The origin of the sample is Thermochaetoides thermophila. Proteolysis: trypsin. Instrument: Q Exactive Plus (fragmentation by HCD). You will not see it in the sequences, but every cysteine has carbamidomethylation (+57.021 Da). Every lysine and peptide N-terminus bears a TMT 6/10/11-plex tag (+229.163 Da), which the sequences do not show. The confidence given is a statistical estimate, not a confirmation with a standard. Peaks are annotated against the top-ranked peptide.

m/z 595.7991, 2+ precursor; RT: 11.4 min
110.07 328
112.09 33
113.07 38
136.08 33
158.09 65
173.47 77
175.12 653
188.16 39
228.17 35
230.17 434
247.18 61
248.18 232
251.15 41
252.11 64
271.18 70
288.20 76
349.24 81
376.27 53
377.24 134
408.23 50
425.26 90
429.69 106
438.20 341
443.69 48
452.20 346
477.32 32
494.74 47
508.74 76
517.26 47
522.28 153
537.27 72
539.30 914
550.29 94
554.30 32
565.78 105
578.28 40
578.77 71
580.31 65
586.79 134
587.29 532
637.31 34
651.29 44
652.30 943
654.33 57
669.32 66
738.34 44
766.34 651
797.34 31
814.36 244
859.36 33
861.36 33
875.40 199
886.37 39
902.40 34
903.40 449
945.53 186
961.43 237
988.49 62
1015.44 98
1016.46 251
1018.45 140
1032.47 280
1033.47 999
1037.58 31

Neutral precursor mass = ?
Taking the proton mass 1.00728 off the m/z and then multiplying by 2 gives 1189.584 Da.

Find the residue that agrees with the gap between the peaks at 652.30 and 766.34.
Gap of 114.04 observed, consistent with residue mass 114.04 for asparagine (N).

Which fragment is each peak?
110.07 imm H, 112.09 imm R-NH3, 158.09 y1-NH3, 175.12 y1, 230.17 whole tag, 251.15 internal HL, 252.11 internal NH, 271.18 y2-NH3, 288.20 y2, 349.24 a1, 377.24 b1, 408.23 y3-NH3, 425.26 y3, 443.69 b5-NH3++, 452.20 b5++, 508.74 b6++, 522.28 y4-NH3, 537.27 b2, 539.30 y4, 586.79 precursor-H2O++, 587.29 precursor-NH3++, 637.31 y5-NH3, 652.30 b3, 654.33 y5, 738.34 a4, 766.34 b4, 797.34 y6-NH3, 814.36 y6, 875.40 a5, 886.37 b5-NH3, 903.40 b5

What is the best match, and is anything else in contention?
FCDNHLR, secure, 99%

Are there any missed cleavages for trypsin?
Missed sites: 0.